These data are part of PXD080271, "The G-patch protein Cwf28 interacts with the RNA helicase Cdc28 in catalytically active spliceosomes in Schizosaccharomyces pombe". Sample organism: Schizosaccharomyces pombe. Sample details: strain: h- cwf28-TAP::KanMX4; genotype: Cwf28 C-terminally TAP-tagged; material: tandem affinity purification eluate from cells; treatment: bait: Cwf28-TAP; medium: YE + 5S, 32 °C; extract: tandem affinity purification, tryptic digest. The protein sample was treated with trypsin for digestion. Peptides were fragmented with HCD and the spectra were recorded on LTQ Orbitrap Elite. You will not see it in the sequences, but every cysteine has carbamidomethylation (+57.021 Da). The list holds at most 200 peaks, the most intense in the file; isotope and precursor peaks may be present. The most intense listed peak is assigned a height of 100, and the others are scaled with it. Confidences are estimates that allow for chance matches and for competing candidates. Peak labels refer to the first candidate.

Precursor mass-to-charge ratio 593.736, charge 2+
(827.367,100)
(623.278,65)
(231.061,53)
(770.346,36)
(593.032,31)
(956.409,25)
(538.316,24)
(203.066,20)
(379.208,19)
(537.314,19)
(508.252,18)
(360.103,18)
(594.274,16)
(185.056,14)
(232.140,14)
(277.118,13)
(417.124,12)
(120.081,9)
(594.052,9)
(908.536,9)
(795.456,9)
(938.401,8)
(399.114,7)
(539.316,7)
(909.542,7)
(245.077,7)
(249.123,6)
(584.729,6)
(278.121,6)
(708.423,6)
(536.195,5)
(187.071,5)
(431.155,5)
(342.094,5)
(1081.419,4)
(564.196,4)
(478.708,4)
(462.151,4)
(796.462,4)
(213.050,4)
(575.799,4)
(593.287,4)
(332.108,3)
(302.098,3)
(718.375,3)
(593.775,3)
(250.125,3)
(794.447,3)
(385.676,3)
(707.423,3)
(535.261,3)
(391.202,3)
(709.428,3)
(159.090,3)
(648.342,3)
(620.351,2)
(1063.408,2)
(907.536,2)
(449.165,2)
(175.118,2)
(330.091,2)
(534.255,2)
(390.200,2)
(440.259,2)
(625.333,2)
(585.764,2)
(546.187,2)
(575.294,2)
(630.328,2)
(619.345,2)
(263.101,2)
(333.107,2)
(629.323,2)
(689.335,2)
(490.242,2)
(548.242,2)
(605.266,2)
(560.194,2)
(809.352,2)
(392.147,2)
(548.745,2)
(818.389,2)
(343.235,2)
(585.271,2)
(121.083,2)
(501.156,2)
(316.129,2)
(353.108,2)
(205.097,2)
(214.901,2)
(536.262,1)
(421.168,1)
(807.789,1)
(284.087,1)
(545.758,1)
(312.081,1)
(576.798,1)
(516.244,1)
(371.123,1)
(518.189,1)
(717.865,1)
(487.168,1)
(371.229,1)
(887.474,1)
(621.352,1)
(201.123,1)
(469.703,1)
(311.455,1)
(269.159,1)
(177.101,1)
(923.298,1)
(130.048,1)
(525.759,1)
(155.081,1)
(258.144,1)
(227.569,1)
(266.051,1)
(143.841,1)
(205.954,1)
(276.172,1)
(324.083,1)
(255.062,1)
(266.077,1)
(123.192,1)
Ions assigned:
120.081,immonium F
121.083,immonium F M+1
175.118,y1
177.101,int GF-CO
187.071,int EG
203.066,a2
205.097,int GF
213.050,b2-H2O
231.061,b2
232.140,y2
245.077,int DE
249.123,int EF-CO
263.101,int FD
277.118,int EF
278.121,int EF M+1
284.087,int DEG-H2O
302.098,int DEG
332.108,a3
342.094,b3-H2O
360.103,b3
379.208,y3
385.676,y6^2
392.147,int FDE
399.114,b4-H2O
417.124,b4
449.165,int DEGF
469.703,y8-H2O^2
478.708,y8^2
490.242,y4-H2O
508.252,y4
536.195,a5
546.187,b5-H2O
564.196,b5
584.729,p-H2O^2
605.266,y5-H2O
623.278,y5
770.346,y6
809.352,y7-H2O
827.367,y7
938.401,y8-H2O
956.409,y8
First choice: DDEGFDEFGR
Conf.: confident, 99%
Competing matches: none
Molecular formula: C50H67N13O21
Matched intensity: 64%
Protein match: PWI domain-containing protein C825.05c (SPCC825.05c, Q9USH5)
Observed mass: 1185.457 Da